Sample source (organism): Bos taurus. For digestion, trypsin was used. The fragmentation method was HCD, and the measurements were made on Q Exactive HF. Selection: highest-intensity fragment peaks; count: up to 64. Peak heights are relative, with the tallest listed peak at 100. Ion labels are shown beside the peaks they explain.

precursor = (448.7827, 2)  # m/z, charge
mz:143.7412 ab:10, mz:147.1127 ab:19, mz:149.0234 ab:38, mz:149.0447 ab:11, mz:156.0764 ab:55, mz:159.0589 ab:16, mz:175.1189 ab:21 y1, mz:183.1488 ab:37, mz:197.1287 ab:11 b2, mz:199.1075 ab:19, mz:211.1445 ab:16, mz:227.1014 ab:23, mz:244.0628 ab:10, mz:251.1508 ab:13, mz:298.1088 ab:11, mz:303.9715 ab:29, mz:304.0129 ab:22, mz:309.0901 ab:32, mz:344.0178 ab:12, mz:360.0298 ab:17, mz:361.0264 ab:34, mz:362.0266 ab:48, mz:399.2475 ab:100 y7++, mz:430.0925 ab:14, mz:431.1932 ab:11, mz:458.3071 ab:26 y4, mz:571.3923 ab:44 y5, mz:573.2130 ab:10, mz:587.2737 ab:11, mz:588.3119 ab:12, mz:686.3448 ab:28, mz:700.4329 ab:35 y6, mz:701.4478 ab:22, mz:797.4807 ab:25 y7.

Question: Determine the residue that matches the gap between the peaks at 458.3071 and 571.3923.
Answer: A difference of 113.0852 is observed; it matches leucine or isoleucine (L/I), residue mass 113.0841.

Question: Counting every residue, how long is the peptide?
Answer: 8 residues in total.

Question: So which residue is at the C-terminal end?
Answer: Arginine, i.e. R.

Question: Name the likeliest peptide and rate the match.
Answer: VPELALVR
Confidence: 99%

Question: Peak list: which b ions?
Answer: b2.

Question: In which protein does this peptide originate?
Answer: 1-phosphatidylinositol 4,5-bisphosphate phosphodiesterase delta-1 (PLCD1, P10895), residues 694 to 701; number of other genes with the same peptide: 1.

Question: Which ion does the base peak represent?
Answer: The peak at m/z 399.2475 comes from y7++, that is, the last 7 residues (PELALVR), charge 2+.